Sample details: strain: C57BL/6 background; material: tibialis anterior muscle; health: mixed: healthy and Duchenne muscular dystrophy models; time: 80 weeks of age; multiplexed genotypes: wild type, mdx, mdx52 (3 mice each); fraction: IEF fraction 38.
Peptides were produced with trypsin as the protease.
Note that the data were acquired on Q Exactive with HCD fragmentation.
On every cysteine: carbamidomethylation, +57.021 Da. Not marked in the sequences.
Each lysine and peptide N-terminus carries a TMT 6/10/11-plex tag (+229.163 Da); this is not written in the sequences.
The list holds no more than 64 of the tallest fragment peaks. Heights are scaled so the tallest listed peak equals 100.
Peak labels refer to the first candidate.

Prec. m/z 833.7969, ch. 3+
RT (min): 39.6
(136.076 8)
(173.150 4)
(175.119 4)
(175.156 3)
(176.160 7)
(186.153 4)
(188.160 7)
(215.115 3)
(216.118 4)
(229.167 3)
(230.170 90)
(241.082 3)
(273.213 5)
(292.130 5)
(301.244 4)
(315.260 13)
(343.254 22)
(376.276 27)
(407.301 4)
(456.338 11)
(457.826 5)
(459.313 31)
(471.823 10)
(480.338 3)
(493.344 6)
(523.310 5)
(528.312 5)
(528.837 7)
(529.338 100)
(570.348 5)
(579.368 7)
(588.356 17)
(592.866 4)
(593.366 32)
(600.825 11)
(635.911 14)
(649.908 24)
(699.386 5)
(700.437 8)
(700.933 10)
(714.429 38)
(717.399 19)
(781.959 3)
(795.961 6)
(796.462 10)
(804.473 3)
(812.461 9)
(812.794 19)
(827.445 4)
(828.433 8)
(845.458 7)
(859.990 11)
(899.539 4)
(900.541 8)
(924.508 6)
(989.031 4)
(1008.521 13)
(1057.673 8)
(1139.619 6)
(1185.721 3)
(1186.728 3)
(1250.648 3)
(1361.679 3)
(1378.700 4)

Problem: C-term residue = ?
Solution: Residue: lysine (K).

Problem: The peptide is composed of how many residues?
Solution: The peptide has 14 residues.

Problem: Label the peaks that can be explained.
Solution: y1 at 376.276 | y2 at 523.310 | b1 at 343.254 | b2 at 456.338 | b3^2+ at 407.301 | b4^2+ at 471.823 | b5 at 1057.673 | b5^2+ at 529.338 | b6 at 1185.721 | b6^2+ at 593.366 | b7^2+ at 649.908 | b8^2+ at 714.429 | b9^2+ at 795.961 | b10^2+ at 859.990 | b11^2+ at 924.508 | b12^2+ at 989.031 | y2-64 at 459.313 | y3-64 at 588.356 | y4-64 at 717.399 | y5-64 at 845.458 | y6-64 at 1008.521 | y8-64 at 1250.648 | y9-64 at 1378.700 | a1 at 315.260 | prec-64^3+ at 812.461 | internal YQ at 292.130 | imm Y at 136.076 | cleaved tag at 230.170 | b9^2+ M+1 at 796.462 | prec-64^3+ M+1 at 812.794 | b6 M+1 at 1186.728

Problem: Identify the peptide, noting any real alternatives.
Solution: LIKEDQLEYQEEM[+15.9949]K [firm, 99%]

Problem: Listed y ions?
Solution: y1 and y2.

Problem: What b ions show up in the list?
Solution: b1, b2, b3, b4, b5, b6, b7, b8, b9, b10, b11 and b12.